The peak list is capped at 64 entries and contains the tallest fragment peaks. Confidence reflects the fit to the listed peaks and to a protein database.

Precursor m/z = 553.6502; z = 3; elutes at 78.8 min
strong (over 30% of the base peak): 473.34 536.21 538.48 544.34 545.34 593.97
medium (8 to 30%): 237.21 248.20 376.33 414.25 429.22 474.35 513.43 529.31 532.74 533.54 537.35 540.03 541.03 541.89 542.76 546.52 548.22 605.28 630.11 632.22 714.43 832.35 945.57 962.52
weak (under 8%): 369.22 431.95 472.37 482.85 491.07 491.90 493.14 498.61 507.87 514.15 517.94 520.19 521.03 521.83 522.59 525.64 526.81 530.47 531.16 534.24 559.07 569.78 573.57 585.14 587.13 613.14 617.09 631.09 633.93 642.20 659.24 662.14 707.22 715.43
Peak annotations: y1 376.33; y2 473.34; y2^2 237.21; y3 544.34; y4 714.43; y5^2 414.25; b5 832.35; b6 945.57; b8^2 593.97; y2 13C 474.35
Top candidate: [TMT6plex]-MPEMNIK[Acetyl]APK[TMT6plex]
Chance of being right: 99%
Not ruled out: none found
Modifications: a TMT 6/10/11-plex tag on the N-terminus, acetylation on K7 and a TMT 6/10/11-plex tag on K10 | Elemental formula: C68[13C]8H129N15[15N]2O19S2 | Monoisotopic mass: 1657.9301 Da | Mass error: -0.8 ppm | Intensity explained: 34% | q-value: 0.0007 | Protein: Neuroblast differentiation-associated protein AHNAK (AHNAK, Q09666) | Organism: Homo sapiens

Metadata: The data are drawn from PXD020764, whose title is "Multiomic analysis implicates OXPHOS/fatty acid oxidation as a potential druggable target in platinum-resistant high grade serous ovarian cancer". The sample material stems from Homo sapiens. Experimental condition: material: cells; health: high grade serous ovarian cancer; extract: acetyl-lysine peptide enrichment (acetylome); multiplexed conditions: cell line pairs (platinum-sensitive and resistant), carboplatin 8 h, 24 h or vehicle, plus bridge channel. Proteins were cut into peptides with trypsin. Mass spectrometer Orbitrap Fusion, fragmentation CID. Low-resolution MS/MS; allow 0.5 m/z on fragment masses.